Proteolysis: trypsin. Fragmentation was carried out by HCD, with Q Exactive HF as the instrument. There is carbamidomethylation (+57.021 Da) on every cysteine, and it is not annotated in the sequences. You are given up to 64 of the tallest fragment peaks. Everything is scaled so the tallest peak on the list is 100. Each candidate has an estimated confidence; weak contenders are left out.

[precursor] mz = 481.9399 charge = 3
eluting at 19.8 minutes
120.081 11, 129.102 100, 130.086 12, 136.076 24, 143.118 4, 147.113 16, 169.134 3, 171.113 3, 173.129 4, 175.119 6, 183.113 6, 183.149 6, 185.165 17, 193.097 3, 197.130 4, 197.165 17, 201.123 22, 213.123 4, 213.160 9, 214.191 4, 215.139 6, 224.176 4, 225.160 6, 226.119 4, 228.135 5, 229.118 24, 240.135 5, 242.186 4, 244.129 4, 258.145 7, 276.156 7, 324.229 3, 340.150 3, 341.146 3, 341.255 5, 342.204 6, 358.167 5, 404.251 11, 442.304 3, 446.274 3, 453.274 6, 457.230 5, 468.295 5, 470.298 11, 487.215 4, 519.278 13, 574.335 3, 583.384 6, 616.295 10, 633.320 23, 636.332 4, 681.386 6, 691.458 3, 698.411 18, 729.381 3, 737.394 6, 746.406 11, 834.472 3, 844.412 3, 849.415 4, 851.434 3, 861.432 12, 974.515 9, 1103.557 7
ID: KIVELDLNDKEK [0.99]
PTMs: none; Elemental formula: C63H110N16O22; Calculated monoisotopic mass: 1442.7981 Da; Share of listed intensity explained: 59%; Cleavages seen: 10 of 11; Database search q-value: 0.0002; Measured neutral mass: 1442.798 Da
Peaks accounted for:
- y1-H2O+, 129.102
- y1-NH3+, 130.086
- y1+, 147.113
- a2+, 214.191
- b2-H2O+, 224.176
- b2-NH3+, 225.160
- b2+, 242.186
- y2-H2O+, 258.145
- y2+, 276.156
- b3-NH3+, 324.229
- b3+, 341.255
- int. IVE, 342.204
- y3+, 404.251
- a4+, 442.304
- b4-NH3+, 453.274
- int. VELD, 457.230
- b4+, 470.298
- int. NDKE, 487.215
- y4+, 519.278
- b5+, 583.384
- y5-NH3+, 616.295
- y5+, 633.320
- b6-NH3+, 681.386
- b6+, 698.411
- y6-NH3+, 729.381
- y6+, 746.406
- y7-NH3+, 844.412
- y7+, 861.432
- y8+, 974.515
- y9+, 1103.557